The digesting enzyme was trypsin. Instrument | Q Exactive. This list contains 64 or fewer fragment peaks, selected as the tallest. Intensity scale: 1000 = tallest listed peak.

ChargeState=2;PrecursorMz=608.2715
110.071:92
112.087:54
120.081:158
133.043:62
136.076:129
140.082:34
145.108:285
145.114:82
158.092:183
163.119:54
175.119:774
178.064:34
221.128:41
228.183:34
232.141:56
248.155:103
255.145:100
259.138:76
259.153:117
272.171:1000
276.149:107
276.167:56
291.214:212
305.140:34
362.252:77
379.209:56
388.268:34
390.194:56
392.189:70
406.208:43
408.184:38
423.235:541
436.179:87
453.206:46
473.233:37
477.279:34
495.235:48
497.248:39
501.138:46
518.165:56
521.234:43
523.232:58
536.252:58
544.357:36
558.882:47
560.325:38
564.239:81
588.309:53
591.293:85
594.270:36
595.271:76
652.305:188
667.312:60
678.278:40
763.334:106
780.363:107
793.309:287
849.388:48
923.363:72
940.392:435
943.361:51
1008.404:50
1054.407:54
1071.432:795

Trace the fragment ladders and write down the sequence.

Neutral mass 1214.528 Da (precursor m/z 608.2715, 2+).

Reading the y ions from the C-terminus, with water plus a proton (19.018) as the start:
y1 175.119: +156.101 = R
y2 276.167: +101.048 = T
y3 423.235: +147.068 = F
y 652.305: +229.070 = a mass that would fit D + N
y 780.363: +128.058 = Q
Spacing between the final y ion and MH+: 435.17 = a mass that would fit C(+57.02) + M, after taking off the terminal +144.10

b series read N-terminus first; origin at a proton (1.007):
b1 276.149: +275.142 = M with the terminal +144.10
b2 436.179: +160.030 = C(+57.02)
b3 564.239: +128.060 = Q
b 678.278: +114.039 = a gap consistent with N, or G + G
b 793.309: +115.031 = D
Step from the final b ion to the whole peptide (MH+ - H2O): 404.22 = unidentified residues

These singly charged ions give only part of the sequence: (itraq4)-MC(cam)Q<gap 114.039>DFTR.

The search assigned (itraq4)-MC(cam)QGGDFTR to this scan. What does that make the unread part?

114.039 Da is GG, whose residues add up to 114.043.
The peptide's calculated mass is 1214.529 Da.

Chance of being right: 99%
Fragment ions: 112.09: immonium R-NH3; 120.08: immonium F; 133.04: immonium C(cam); 145.11: tag ion; 158.09: y1-NH3; 175.12: y1; 248.16: a1; 259.14: y2-NH3; 276.15: b1; 276.17: y2; 406.21: y3-NH3; 408.18: a2; 423.24: y3; 436.18: b2; 521.23: y4-NH3; 564.24: b3; 652.31: y6; 678.28: b5; 763.33: y7-NH3; 780.36: y7; 793.31: b6